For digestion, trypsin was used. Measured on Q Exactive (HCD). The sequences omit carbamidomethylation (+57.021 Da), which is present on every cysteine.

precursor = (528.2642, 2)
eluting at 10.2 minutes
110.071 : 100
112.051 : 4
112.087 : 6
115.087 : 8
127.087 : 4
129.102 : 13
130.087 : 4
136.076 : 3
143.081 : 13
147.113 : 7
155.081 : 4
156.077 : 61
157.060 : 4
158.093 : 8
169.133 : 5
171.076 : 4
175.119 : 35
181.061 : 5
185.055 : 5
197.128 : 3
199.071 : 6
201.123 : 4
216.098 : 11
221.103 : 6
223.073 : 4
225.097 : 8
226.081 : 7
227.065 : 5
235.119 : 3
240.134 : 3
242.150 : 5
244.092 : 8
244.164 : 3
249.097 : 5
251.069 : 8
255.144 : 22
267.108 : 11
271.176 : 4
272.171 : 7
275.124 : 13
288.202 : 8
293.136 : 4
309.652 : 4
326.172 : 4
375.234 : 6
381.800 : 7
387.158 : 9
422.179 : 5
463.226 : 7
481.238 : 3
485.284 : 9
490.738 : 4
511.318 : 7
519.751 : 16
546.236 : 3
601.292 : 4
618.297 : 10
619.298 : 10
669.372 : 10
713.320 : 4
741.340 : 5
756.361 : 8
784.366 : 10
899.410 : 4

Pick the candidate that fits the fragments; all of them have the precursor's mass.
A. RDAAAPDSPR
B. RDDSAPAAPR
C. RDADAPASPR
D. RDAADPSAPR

B - RDDSAPAAPR. How many b and y ions match? 4 for A, 7 for B, 4 for C and 5 for D.

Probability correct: 99%
Peak assignments:
112.087	immonium R-NH3
158.093	y1-NH3
175.119	y1
240.134	internal APA
255.144	y2-NH3
272.171	y2
387.158	b3
519.751	precursor-NH3^2
669.372	y7
713.320	b7
756.361	a8
784.366	b8
899.410	y9